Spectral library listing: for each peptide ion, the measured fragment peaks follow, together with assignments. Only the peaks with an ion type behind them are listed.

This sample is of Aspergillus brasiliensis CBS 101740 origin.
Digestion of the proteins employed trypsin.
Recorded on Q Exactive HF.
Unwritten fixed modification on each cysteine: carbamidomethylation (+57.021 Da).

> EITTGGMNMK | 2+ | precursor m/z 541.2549
84.045[7.68] (imm E-H2O)
84.081[13.04] (imm K-NH3)
86.097[24.73] (imm L/I)
87.055[2.39] (imm N)
102.055[7.51] (a1)
104.053[2.36] (imm M)
129.102[15.05] (y1-H2O)
130.087[8.40] (y1-NH3)
141.066[3.79] (int(TG-H2O))
147.113[13.89] (y1)
159.077[2.97] (int(TG))
185.091[10.70] (int(TT-H2O))
203.102[5.57] (int(TT))
215.139[100.00] (a2)
225.122[10.93] (b2-H2O)
243.134[15.17] (b2)
246.090[4.66] (int(MN))
278.153[8.28] (y2)
326.170[11.15] (b3-H2O)
360.132[3.24] (int(GGMN))
375.169[5.80] (y3-NH3)
392.197[15.39] (y3)
523.241[5.61] (y4)
580.261[13.05] (y5)
620.251[2.81] (y6-NH3)
637.279[47.95] (y6)
738.326[29.66] (y7)
822.350[3.88] (y8-NH3)
839.373[39.70] (y8)
P(correct): 99%

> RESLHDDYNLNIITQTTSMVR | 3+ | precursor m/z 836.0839
228.135[15.20] (int(NL))
427.191[31.37] (b7++)
508.724[20.78] (b8++)
565.741[100.00] (b9++)
622.285[36.01] (b10++)
670.797[28.64] (b11-NH3++)
679.309[99.56] (b11++)
694.352[23.27] (y6)
735.847[31.30] (b12++)
738.349[12.57] (b6)
822.419[13.71] (y7)
853.377[14.51] (b7)
923.456[94.78] (y8)
1036.546[75.78] (y9)
1263.660[19.27] (y11)
1357.611[20.24] (b11)
P(correct): 99%